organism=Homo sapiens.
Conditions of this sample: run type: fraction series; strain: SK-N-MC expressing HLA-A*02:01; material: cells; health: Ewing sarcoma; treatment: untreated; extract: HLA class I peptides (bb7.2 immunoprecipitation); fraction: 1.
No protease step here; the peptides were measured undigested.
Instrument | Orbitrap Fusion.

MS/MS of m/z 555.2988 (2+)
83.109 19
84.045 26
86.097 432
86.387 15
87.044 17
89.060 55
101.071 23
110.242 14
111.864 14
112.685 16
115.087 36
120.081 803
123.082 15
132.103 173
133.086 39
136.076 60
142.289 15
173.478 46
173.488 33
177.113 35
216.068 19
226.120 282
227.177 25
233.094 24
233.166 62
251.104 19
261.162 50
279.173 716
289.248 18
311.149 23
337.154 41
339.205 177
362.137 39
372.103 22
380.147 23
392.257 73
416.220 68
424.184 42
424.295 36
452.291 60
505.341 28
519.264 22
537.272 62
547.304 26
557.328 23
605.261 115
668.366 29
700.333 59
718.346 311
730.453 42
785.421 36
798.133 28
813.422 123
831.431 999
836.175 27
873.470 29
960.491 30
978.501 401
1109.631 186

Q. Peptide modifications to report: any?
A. Nope.

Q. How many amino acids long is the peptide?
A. Residues: 9.

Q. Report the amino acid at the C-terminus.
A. L/I, that is, leucine or isoleucine.

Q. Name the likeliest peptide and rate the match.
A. {"YSEPQLIFL": "99%"}

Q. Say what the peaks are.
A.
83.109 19 ?
84.045 26 imm(E-H2O)
86.097 432 imm(L/I)
86.387 15 ?
87.044 17 ?
89.060 55 ?
101.071 23 imm(Q)
110.242 14 ?
111.864 14 ?
112.685 16 ?
115.087 36 ?
120.081 803 imm(F)
123.082 15 ?
132.103 173 y1
133.086 39 ?
136.076 60 imm(Y)
142.289 15 ?
173.478 46 ?
173.488 33 ?
177.113 35 ?
216.068 19 ?
226.120 282 internal PQ
227.177 25 internal LI
233.094 24 b2-H2O
233.166 62 ?
251.104 19 b2
261.162 50 y2-H2O
279.173 716 y2
289.248 18 ?
311.149 23 ?
337.154 41 ?
339.205 177 internal PQL
362.137 39 b3-H2O
372.103 22 ?
380.147 23 b3
392.257 73 y3
416.220 68 ?
424.184 42 ?
424.295 36 ?
452.291 60 internal PQLI
505.341 28 y4
519.264 22 ?
537.272 62 ?
547.304 26 ?
557.328 23 ?
605.261 115 b5
668.366 29 ?
700.333 59 b6-H2O
718.346 311 b6
730.453 42 y6
785.421 36 ?
798.133 28 ?
813.422 123 b7-H2O
831.431 999 b7
836.175 27 ?
873.470 29 ?
960.491 30 b8-H2O
978.501 401 b8
1109.631 186 ?

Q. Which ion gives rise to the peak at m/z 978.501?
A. The ion observed at m/z 978.501 is b8. It represents the first 8 residues (YSEPQLIF), charge 1+.